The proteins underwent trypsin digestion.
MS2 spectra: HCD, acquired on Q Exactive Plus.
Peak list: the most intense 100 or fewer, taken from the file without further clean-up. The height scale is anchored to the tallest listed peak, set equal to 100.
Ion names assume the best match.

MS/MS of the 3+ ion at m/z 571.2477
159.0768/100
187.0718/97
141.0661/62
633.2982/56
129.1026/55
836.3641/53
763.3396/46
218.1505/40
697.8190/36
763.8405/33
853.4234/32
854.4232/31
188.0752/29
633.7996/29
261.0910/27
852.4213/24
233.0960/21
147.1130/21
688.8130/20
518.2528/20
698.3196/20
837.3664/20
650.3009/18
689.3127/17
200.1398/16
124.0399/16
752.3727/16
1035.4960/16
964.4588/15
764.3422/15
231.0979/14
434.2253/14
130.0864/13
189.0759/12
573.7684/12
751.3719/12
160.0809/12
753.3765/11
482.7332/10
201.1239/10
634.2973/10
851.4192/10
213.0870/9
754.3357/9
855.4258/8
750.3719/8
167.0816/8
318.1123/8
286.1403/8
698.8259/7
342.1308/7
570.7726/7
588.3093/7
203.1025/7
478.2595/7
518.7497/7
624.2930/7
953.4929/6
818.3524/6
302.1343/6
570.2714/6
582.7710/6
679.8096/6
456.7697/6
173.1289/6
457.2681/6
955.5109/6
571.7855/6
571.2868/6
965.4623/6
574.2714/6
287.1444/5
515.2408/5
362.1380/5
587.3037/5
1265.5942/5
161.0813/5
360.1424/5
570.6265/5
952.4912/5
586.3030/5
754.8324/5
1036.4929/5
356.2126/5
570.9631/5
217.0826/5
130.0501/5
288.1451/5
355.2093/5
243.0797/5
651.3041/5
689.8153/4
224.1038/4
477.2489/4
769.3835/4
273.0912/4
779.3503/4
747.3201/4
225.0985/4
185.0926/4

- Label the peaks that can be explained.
  * 159.0768 = a2
* 187.0718 = b2
* 633.2982 = y12^2
* 129.1026 = y1-H2O
* 836.3641 = y8
* 763.3396 = y14^2
* 218.1505 = y2
* 697.8190 = y13^2
* 763.8405 = y14^2 13C
* 188.0752 = b2 13C
* 633.7996 = y12^2 13C
* 261.0910 = internal EM
* 233.0960 = internal EM-CO
* 147.1130 = y1
* 688.8130 = y13-H2O^2
* 518.2528 = y10^2
* 698.3196 = y13^2 13C
* 837.3664 = y8 13C
* 650.3009 = y6
* 689.3127 = y13-H2O^2 13C
* 200.1398 = y2-H2O
* 1035.4960 = y10
* 964.4588 = y9
* 764.3422 = y14^2 13C2
* 231.0979 = internal ET
* 434.2253 = y4
* 130.0864 = y1-NH3
* 573.7684 = y11-H2O^2
* 160.0809 = a2 13C
* 482.7332 = y9^2
* 201.1239 = y2-NH3
* 634.2973 = y12^2 13C2
* 213.0870 = internal ET-H2O
* 754.3357 = y14-H2O^2
* 318.1123 = b3
* 698.8259 = y13^2 13C2
* 342.1308 = internal ETE-H2O
* 203.1025 = internal ET-CO
* 518.7497 = y10^2 13C
* 624.2930 = y12-H2O^2
* 818.3524 = y8-H2O
* 302.1343 = internal TEA
* 582.7710 = y11^2
* 965.4623 = y9 13C
* 574.2714 = y11-H2O^2 13C
* 362.1380 = internal MET
* 1265.5942 = y12
* 360.1424 = internal ETE
* 754.8324 = y14-H2O^2 13C
* 1036.4929 = y10 13C
* 217.0826 = internal ES
* 243.0797 = internal EM-H2O
* 651.3041 = y6 13C
* 689.8153 = y13-H2O^2 13C2
* 779.3503 = y7

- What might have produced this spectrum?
  1. GEMETEAKGESESEAK 90%

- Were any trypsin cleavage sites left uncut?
  The enzyme failed to cut after K8, giving a count of 1.

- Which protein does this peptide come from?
  Germ cell nuclear acidic protein (Gcna, A0A1D9BZF0), residues 215 to 230.

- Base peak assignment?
  m/z 159.0768 is assigned as a2, that is, the first 2 residues (GE), charge 1+, minus CO.